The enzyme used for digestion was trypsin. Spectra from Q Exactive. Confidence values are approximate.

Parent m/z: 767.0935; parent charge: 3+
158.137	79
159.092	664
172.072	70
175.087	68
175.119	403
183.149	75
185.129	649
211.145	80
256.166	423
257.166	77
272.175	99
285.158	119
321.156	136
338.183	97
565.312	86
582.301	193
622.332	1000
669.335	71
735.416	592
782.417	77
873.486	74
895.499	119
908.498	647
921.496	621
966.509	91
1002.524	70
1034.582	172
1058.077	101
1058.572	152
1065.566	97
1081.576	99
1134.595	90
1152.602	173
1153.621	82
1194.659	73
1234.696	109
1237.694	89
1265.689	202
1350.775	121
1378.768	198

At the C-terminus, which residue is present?
The residue is arginine (R).

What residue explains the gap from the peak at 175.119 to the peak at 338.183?
They sit 163.064 apart, and that matches tyrosine (Y) (residue mass 163.063).

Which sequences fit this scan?
1) ALAIDPNRVDSLLWLGNIYR (0.99)

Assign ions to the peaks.
175.119 [y1]; 338.183 [y2]; 565.312 [y4]; 622.332 [y5]; 735.416 [y6]; 921.496 [y7]; 1034.582 [y8]; 1234.696 [y10]; 908.498 [y15(2+)]; 1058.077 [y18(2+)]; 185.129 [b2]; 256.166 [b3]; 1065.566 [b10]; 1152.602 [b11]; 1265.689 [b12]; 1378.768 [b13]; 321.156 [y2-NH3]; 1134.595 [b11-H2O]; 1237.694 [a12]; 1350.775 [a13]; 172.072 [internal-GN]; 285.158 [internal-LGN]; 582.301 [internal-PNRVD]; 669.335 [internal-PNRVDS]; 159.092 [imm. W]; 1058.572 [y18(2+)+i]

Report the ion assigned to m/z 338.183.
The signal at m/z 338.183 is annotated y2: the last 2 residues (YR), charge 1+.

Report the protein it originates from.
Uncharacterized protein (NITMOv2_0971, A0A0K2G8Y3), residues 112 to 131.

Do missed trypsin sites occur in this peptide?
1 left uncut: after R8.